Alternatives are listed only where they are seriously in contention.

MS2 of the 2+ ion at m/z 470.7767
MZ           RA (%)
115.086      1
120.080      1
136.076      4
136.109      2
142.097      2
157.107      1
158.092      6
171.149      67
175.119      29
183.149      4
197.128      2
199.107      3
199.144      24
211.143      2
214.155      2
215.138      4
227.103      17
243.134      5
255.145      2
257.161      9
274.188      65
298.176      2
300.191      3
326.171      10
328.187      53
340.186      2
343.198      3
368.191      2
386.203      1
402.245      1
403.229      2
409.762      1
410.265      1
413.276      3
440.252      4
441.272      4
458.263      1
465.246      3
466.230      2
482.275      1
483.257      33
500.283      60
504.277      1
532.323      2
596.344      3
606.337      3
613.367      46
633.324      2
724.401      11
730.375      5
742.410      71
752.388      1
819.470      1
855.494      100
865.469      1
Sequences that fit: {"[Dimethyl]-GIEIPEVR": 0.90}
PTMs: dimethylation on the N-terminus
Calculated mass: 939.5389 Da
Share of listed intensity explained: 93%
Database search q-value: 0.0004
From protein: Dihydrolipoyl dehydrogenase, mitochondrial (Dld, O08749)
Location: 110-117
Organism: Mus musculus
Explained peaks:
y7: 855.494
y6: 742.410
a2: 171.149
y2: 274.188
y4: 500.283
b3: 328.187
y5: 613.367
y4-NH3: 483.257
y1: 175.119
b2: 199.144
internal PE: 227.103
y6-H2O: 724.401
internal PEV: 326.171
y2-NH3: 257.161
y1-NH3: 158.092
internal IE: 243.134
b4: 441.272
internal IE-CO: 215.138
internal IP-CO: 183.149
a3: 300.191
internal PE-CO: 199.107
a4: 413.276
y5-NH3: 596.344
y3: 403.229
internal EIP: 340.186
internal IP: 211.143
y3-NH3: 386.203
y4-H2O: 482.275
y1-H2O: 157.107

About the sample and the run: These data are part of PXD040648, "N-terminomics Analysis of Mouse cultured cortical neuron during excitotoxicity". The sample was prepared from Mus musculus. Recorded for this sample: strain: C57BL/6; material: primary cortical neurons (embryonic, 7 days in vitro); medium: neurobasal medium with B27; extract: N-terminal peptide enrichment (TAILS); fraction: fraction 1. The protein sample was treated with trypsin for digestion. How were the spectra acquired? On LTQ Orbitrap, using HCD.